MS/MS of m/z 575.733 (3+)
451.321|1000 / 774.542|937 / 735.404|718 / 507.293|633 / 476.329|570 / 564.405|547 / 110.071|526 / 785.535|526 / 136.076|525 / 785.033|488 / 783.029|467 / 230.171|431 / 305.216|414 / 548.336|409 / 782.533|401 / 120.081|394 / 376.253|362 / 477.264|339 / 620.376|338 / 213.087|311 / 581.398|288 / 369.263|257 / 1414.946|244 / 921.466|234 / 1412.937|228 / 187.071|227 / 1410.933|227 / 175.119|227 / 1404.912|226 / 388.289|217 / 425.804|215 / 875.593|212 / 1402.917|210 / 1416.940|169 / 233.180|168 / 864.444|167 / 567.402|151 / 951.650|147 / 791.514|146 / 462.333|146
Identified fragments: 305.216 intact tag | 425.804 b2 2+ | 451.321 y1 | 564.405 y2 | 581.398 b5 2+ | 875.593 y5
Suggested sequence: (+304.21)-LK(+304.21)LPTIK(+304.21) (0.85)
Molecular formula: C63[13C]21H148N12[15N]6O18; Share of listed intensity explained: 19%; Backbone bonds with an ion: 3 of 6; Organism: Homo sapiens; Precursor neutral mass: 1724.177 Da

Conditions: This sample is of Homo sapiens origin. The peptides result from digestion with trypsin. The spectra were recorded with HCD fragmentation.